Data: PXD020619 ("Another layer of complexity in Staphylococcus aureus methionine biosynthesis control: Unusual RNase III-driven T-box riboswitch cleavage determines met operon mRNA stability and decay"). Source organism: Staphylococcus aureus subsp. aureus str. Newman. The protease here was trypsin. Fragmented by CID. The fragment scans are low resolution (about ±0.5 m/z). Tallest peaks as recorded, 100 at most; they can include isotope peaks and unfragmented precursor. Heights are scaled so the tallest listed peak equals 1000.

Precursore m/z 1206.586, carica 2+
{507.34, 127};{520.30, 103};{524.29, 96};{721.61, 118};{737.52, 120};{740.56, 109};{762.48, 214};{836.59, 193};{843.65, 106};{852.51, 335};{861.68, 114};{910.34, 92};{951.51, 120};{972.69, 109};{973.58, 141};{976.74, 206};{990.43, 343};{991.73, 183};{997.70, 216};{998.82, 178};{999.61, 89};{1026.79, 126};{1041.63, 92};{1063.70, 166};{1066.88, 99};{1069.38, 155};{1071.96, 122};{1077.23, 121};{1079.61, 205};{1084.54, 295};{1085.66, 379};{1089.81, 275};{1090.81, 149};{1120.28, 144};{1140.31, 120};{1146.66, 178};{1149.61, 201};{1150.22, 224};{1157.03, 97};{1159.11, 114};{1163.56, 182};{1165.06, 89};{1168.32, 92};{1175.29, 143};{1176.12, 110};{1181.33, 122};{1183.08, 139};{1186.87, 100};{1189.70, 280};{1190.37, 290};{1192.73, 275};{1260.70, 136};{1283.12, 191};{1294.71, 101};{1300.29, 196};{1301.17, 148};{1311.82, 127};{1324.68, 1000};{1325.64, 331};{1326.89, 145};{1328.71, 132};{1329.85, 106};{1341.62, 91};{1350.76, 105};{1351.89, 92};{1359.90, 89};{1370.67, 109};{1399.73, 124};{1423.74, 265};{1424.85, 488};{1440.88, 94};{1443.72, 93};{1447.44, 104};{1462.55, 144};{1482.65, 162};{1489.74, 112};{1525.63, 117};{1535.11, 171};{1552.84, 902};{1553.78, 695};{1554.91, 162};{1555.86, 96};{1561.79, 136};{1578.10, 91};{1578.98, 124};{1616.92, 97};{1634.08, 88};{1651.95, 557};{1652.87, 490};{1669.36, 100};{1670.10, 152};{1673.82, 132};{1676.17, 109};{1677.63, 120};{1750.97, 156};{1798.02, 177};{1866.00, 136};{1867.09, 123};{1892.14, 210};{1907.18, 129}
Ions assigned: 740.56 y6+, 910.34 y8+, 997.70 y9+, 1069.38 b10-NH3+, 1084.54 y10+, 1328.71 b12+, 1329.85 b12+ isotope, 1440.88 y13+, 1553.78 y14+, 1554.91 y14+ isotope
Call: DATQAEKDINEISSGIFAFNNK
Confidence: 90%
Other candidates: none in contention
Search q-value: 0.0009
Source protein: Bifunctional protein GlmU (glmU, Q99WA4)
Protein positions: 157-178